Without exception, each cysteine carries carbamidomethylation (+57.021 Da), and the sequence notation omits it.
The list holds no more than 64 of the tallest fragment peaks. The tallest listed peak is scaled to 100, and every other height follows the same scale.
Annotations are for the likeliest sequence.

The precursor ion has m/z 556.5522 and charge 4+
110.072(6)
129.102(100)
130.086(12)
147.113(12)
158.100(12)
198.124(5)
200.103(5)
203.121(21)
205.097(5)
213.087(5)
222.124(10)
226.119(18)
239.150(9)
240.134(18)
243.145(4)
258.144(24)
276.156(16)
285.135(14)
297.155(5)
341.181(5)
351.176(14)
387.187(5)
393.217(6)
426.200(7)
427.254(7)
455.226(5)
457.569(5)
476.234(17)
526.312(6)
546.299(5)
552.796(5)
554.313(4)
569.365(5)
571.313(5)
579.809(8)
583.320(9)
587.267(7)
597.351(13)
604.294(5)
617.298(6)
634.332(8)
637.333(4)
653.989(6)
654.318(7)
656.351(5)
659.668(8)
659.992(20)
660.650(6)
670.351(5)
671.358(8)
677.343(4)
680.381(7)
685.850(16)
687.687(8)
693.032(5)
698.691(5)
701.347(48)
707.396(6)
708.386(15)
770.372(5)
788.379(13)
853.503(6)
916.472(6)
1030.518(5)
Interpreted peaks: 129.102 y1-H2O, 701.347 y6, 258.144 y2-H2O, 240.134 b2-NH3, 226.119 internal-PQ, 476.234 y4, 276.156 y2, 685.850 y12²⁺, 351.176 y6²⁺, 285.135 internal-FH, 788.379 y7, 147.113 y1, 130.086 y1-NH3, 239.150 b2-H2O, 583.320 b15³⁺, 579.809 y10²⁺, 426.200 internal-PQAE, 587.267 y5-NH3, 427.254 b7²⁺, 916.472 y8, 110.072 imm(H), 853.503 b7, 526.312 internal-LKFH, 297.155 internal-PQA, 693.032 b18³⁺, 198.124 internal-PQ-CO, 341.181 internal-PDK, 200.103 internal-QA, 455.226 internal-PDKN, 1030.518 y9, 457.569 y12³⁺, 213.087 internal-PD, 604.294 y5, 670.351 internal-PDKNKS, 387.187 y3-H2O, 770.372 y7-H2O, 656.351 y17³⁺, 677.343 y12-NH3²⁺, 243.145 internal-KN
Top candidate: KQALKFHPDKNKSPQAEEK [99%]
Mods: none | Formula: C98H159N29O30 | Monoisotopic mass: 2222.1808 Da | Precursor error: -0.5 ppm | Explained intensity: 70%

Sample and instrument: Organism(s): Homo sapiens. For digestion, trypsin was used. The technique used to fragment the peptides was HCD.